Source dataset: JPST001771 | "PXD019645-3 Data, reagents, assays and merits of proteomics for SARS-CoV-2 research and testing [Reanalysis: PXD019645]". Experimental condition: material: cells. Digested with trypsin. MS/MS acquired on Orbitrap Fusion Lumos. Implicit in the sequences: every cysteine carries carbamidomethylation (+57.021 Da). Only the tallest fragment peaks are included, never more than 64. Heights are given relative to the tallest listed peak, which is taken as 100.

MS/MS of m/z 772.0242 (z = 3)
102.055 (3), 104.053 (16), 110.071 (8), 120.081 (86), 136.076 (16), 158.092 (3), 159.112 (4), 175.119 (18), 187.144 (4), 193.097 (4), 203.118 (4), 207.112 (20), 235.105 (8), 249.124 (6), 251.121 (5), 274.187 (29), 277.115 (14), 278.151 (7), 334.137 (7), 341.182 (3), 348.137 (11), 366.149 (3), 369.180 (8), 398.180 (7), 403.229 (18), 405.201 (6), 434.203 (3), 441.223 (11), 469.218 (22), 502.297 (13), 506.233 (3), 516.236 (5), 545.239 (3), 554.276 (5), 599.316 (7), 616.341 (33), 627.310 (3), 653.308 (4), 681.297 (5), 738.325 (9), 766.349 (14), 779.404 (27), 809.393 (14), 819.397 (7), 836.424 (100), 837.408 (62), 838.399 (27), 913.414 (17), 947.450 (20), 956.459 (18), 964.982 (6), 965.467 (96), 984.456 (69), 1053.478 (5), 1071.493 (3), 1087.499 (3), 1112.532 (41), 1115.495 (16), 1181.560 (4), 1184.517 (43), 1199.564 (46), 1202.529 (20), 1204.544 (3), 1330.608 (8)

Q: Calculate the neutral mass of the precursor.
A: A neutral mass of 2313.051 Da follows from (m/z − 1.00728) × 3.

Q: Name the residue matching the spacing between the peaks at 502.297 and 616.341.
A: The separation is 114.044, consistent with asparagine (N) at residue mass 114.043.

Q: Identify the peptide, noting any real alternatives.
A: APYHPDGVFMSFEGYNVEVR
Posterior probability: 0.99

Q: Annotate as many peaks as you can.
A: 836.424 y7 | 965.467 y8 | 120.081 imm F | 984.456 b9 | 1199.564 y10 | 1184.517 b11-H2O | 1112.532 y9 | 616.341 y5 | 274.187 y2 | 779.404 y6 | 469.218 b4 | 207.112 internal SF-CO | 947.450 y8-H2O | 1202.529 b11 | 403.229 y3 | 956.459 a9 | 175.119 y1 | 104.053 imm M | 136.076 imm Y | 1115.495 b10 | 766.349 precursor-NH3+++ | 502.297 y4 | 441.223 a4 | 348.137 internal FMS-H2O | 738.325 b7 | 110.071 imm H | 235.105 internal SF | 1330.608 y11 | 819.397 y7-NH3 | 398.180 internal PYH | 599.316 y5-NH3 | 334.137 internal FEG | 681.297 b6 | 1181.560 y10-H2O | 653.308 a6 | 366.149 internal FMS | 102.055 imm E | 434.203 internal GYNV | 1087.499 a10 | 158.092 y1-NH3